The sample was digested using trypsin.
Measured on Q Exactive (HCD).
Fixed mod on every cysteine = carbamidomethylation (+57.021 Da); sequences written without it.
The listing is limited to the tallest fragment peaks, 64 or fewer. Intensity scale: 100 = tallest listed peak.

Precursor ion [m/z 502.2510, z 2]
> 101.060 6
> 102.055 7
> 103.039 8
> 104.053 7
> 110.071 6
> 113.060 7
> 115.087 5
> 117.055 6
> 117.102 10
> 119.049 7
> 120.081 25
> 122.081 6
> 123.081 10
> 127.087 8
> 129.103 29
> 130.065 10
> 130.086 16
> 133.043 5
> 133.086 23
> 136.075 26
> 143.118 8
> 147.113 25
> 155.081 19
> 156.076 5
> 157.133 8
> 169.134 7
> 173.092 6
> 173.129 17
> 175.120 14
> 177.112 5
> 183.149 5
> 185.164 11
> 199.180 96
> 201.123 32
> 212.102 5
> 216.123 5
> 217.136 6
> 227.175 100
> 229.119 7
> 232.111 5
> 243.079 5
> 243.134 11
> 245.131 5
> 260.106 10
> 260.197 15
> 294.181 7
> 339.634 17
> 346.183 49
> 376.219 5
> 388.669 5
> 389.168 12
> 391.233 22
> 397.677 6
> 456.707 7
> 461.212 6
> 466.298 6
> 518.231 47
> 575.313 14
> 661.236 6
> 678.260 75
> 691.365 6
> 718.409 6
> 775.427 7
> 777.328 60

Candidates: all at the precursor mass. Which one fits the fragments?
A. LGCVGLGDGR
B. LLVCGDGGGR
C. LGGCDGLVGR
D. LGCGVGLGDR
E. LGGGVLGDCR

Option B, LLVCGDGGGR. Tally of matched b and y ions: 1 for A, 9 for B, 1 for C, 1 for D and 1 for E.

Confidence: 0.99
Explained peaks: 133.04 -> Imm-C(cam), 175.12 -> y(1), 199.18 -> a(2), 227.18 -> b(2), 232.11 -> internal VC-CO, 260.11 -> internal VC, 339.63 -> y(7)++, 346.18 -> y(4), 389.17 -> y(8)++, 461.21 -> y(5), 518.23 -> y(6), 661.24 -> y(7)-NH3, 678.26 -> y(7), 777.33 -> y(8)